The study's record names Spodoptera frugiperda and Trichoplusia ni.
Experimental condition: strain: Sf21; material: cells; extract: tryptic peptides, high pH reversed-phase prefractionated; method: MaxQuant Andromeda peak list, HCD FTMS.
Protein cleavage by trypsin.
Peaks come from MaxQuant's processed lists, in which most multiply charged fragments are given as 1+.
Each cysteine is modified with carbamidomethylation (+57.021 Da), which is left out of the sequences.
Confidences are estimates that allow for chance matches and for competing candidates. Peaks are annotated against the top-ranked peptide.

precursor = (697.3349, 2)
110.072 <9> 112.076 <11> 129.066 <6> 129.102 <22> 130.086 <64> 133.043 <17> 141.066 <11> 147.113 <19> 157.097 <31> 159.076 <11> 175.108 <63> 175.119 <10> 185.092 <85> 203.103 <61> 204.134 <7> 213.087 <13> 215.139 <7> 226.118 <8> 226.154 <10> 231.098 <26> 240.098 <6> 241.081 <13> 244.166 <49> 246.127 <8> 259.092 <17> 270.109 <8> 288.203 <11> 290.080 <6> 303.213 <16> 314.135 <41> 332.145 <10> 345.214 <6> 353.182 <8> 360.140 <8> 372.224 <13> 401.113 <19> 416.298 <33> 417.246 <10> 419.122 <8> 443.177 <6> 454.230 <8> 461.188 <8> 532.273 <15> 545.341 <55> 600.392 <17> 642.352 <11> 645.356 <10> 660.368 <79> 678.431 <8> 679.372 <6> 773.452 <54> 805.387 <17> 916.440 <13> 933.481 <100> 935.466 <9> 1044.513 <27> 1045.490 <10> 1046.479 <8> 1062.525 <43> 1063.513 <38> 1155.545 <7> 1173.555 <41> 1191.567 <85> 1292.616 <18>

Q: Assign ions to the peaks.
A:
  129.102 y1-18
  130.086 y1-17
  133.043 Imm-C(cam)
  147.113 y1
  175.108 a2
  185.092 b2-18
  203.103 b2
  213.087 internal TE-18
  231.098 internal TE
  241.081 internal EE-18
  259.092 internal EE
  290.080 internal EC
  303.213 y2
  314.135 b3-18
  332.145 b3
  360.140 internal TEE
  401.113 internal EEC-18
  416.298 y3
  419.122 internal EEC
  443.177 b4-18
  461.188 b4
  545.341 y4
  642.352 y5-18
  660.368 y5
  773.452 y6
  933.481 y7
  1044.513 y8-18
  1045.490 y8-17
  1062.525 y8
  1173.555 y9-18
  1191.567 y9
  1292.616 y10

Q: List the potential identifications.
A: TTEECIDELRK
ID confidence: near certain, 99%